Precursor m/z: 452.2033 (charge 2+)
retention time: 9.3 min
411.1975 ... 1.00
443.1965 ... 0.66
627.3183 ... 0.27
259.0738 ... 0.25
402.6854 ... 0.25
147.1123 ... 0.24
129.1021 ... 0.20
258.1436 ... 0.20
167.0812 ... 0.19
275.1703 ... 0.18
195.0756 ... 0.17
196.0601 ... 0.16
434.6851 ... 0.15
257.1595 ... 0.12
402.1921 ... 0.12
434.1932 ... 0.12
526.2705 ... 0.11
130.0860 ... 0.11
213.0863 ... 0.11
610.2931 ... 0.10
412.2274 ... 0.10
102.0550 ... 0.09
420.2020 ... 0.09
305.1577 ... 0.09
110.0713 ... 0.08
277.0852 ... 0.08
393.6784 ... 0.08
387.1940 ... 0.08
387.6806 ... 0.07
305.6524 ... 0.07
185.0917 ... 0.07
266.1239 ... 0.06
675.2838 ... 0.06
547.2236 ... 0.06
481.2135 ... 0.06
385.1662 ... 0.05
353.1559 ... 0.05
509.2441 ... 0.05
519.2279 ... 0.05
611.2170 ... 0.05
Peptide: EM(+15.99)TNHQK
P(correct): 99%
Formula: C35H58N12O14S
Calculated monoisotopic mass: 902.3916 Da
Precursor error: +0.5 ppm
Ions assigned: precursor-H2O++ 443.1965 | y5 627.3183 | b2-H2O 259.0738 | y1 147.1123 | y1-H2O 129.1021 | y2-NH3 258.1436 | y2 275.1703 | y2-H2O 257.1595 | y4 526.2705 | y1-NH3 130.0860 | b2-CH4SO 213.0863 | y5-NH3 610.2931 | y3 412.2274 | a1 102.0550 | precursor-CH4SO++ 420.2020 | y5-H2O++ 305.1577 | H immonium 110.0713 | b2 277.0852 | y6++ 387.6806 | y5-NH3++ 305.6524 | HQ internal 266.1239 | TNHQ internal 481.2135 | TNH internal 353.1559 | y4-NH3 509.2441 | b5-H2O 611.2170

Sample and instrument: This one is from Homo sapiens. Conditions of this sample: material: primary fallopian tube epithelial cells. Proteolysis: trypsin. Fragmentation was done with HCD.